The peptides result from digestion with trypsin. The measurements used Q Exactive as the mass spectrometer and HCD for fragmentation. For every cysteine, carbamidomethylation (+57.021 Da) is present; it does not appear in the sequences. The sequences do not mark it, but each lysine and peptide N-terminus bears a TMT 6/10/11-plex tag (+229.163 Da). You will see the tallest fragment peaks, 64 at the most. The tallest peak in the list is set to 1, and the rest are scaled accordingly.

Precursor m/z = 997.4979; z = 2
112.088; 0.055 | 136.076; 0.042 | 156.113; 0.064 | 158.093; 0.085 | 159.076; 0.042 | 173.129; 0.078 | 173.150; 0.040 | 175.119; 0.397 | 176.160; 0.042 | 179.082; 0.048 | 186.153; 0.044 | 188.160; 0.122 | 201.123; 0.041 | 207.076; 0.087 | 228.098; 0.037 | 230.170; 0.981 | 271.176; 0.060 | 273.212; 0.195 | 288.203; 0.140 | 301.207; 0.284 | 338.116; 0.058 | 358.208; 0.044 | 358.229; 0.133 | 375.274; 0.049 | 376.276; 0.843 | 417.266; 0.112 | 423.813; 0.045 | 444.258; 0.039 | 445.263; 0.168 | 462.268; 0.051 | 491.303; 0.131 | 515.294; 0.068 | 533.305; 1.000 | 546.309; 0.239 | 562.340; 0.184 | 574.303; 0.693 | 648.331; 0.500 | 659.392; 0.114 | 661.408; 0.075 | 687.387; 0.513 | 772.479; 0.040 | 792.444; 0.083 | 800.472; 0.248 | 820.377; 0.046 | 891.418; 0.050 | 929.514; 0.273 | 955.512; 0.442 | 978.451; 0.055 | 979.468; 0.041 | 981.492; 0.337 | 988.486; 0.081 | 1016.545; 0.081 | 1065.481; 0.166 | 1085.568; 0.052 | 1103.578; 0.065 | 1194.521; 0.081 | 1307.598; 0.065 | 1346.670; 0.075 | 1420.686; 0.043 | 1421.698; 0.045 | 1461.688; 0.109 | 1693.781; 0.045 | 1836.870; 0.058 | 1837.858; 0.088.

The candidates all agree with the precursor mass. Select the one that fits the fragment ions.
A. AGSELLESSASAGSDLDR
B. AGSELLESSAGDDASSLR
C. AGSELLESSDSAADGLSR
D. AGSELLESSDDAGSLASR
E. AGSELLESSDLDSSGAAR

B, sequence AGSELLESSAGDDASSLR. For the b and y ions, the match counts are 18 for A, 24 for B, 17 for C, 19 for D and 17 for E.

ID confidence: secure, 99%
Fragment ions:
- 112.088: Imm-R-NH3
- 158.093: y1-NH3
- 159.076: internal SA
- 173.129: internal SL-CO
- 175.119: y1
- 201.123: internal SL
- 230.170: cleaved tag
- 271.176: y2-NH3
- 273.212: a1
- 288.203: y2
- 301.207: b1
- 358.208: y3-NH3
- 358.229: b2
- 417.266: a3
- 444.258: y4-H2O
- 445.263: b3
- 462.268: y4
- 515.294: y5-H2O
- 533.305: y5
- 546.309: a4
- 574.303: b4
- 648.331: y6
- 659.392: a5
- 687.387: b5
- 772.479: a6
- 800.472: b6
- 820.377: y8
- 891.418: y9
- 929.514: b7
- 978.451: y10
- 988.486: prec-H2O 2+
- 1016.545: b8
- 1065.481: y11
- 1085.568: b9-H2O
- 1103.578: b9
- 1194.521: y12
- 1307.598: y13
- 1346.670: b12
- 1420.686: y14
- 1421.698: y14 iso1
- 1461.688: b13
- 1693.781: y17